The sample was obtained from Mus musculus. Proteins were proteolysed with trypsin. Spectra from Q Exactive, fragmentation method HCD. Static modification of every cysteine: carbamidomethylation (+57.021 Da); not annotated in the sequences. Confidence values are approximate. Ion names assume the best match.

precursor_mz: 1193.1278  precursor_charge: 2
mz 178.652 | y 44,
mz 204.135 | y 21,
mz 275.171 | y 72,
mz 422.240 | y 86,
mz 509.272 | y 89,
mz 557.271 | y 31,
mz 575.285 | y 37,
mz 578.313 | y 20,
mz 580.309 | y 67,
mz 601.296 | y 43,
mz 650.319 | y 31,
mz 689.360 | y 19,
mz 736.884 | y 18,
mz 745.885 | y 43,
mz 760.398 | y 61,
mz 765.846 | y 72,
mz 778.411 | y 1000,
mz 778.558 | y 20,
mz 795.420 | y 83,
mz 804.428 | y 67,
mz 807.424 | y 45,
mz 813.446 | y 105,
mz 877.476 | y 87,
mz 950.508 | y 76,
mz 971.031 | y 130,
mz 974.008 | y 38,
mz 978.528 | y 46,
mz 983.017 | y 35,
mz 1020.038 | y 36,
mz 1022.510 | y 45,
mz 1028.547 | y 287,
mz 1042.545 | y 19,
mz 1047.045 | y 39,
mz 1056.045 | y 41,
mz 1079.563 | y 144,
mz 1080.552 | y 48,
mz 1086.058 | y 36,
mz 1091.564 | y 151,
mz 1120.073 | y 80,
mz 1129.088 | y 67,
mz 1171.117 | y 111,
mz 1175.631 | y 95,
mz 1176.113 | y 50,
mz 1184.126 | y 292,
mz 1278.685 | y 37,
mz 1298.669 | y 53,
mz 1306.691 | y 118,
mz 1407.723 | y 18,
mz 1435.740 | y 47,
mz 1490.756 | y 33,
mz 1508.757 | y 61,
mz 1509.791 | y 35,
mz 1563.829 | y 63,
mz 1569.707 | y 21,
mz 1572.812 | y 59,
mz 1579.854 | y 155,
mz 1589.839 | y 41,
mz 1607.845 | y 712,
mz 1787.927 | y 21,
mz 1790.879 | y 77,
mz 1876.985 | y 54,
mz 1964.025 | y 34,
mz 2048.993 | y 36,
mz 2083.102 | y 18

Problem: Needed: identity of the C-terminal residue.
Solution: K, that is, lysine.

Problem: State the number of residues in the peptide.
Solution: Number of residues: 22.

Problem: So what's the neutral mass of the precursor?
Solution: Applying (m/z − 1.00728) × 2 yields 2384.241 Da.

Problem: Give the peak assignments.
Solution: 204.14 [y2], 275.17 [y3], 422.24 [y4], 509.27 [y5], 580.31 [y6], 778.41 [y8], 877.48 [y9], 978.53 [y10], 1435.74 [y14], 1572.81 [y15], 971.03 [y18^2+], 1028.55 [y19^2+], 1086.06 [y20^2+], 601.30 [b5], 813.45 [b7], 950.51 [b8], 1079.56 [b9], 1306.69 [b11], 1407.72 [b12], 1508.76 [b13], 1607.85 [b14], 804.43 [b14^2+], 1876.99 [b17], 1964.03 [b18], 1056.05 [b19^2+], 1091.56 [b20^2+], 1120.07 [b21^2+], 760.40 [y8-18], 1020.04 [y19-17^2+], 1490.76 [b13-18], 745.89 [b13-18^2+], 1589.84 [b14-18], 795.42 [b14-18^2+], 1787.93 [b16-18], 974.01 [b18-17^2+], 1047.05 [b19-18^2+], 1278.69 [a11], 1579.85 [a14], 1184.13 [precursor-18^2+], 575.29 [int. PTASFA]

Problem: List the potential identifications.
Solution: TIDDRIVHELNTTVPTASFAGK, confident

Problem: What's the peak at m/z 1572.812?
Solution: m/z 1572.812 is due to y15, that is, the last 15 residues (HELNTTVPTASFAGK), charge 1+.

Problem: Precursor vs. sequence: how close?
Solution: Calculation gives m/z 1193.1241, hence an error of +3.1 ppm.